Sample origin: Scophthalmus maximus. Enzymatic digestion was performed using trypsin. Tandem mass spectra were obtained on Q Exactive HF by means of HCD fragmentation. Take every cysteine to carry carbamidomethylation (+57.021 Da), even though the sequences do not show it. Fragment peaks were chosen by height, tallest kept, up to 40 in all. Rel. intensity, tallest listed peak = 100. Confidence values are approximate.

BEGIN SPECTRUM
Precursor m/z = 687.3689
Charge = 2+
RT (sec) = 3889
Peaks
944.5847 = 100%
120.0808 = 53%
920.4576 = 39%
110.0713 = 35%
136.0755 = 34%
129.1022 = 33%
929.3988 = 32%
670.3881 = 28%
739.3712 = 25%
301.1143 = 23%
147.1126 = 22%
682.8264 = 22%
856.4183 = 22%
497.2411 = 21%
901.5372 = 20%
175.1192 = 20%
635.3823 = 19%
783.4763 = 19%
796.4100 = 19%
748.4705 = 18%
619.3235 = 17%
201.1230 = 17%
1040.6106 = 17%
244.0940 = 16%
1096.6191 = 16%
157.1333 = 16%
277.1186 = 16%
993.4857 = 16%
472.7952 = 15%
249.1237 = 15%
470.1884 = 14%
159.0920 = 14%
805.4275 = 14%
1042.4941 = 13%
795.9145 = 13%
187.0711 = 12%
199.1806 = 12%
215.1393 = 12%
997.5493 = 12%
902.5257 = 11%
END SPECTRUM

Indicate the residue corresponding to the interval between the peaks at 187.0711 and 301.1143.
Observed 114.0432, residue mass 114.0429, matched to asparagine (N).

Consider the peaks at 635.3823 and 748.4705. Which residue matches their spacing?
The spacing of 113.0882 matches leucine or isoleucine (L/I), whose residue mass is 113.0841.

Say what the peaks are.
y8: 944.5847
imm. F: 120.0808
y1-H2O: 129.1022
b7: 739.3712
b3: 301.1143
y1: 147.1126
y5: 635.3823
y6: 748.4705
y8^2: 472.7952
b2: 187.0711

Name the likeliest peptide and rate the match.
ADNEPVIELFVK
Match confidence: confident

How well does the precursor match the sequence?
The m/z calculates to 687.3692, so the error is -0.4 ppm.

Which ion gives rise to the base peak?
The ion observed at m/z 944.5847 is y8. It represents the last 8 residues (PVIELFVK), charge 1+.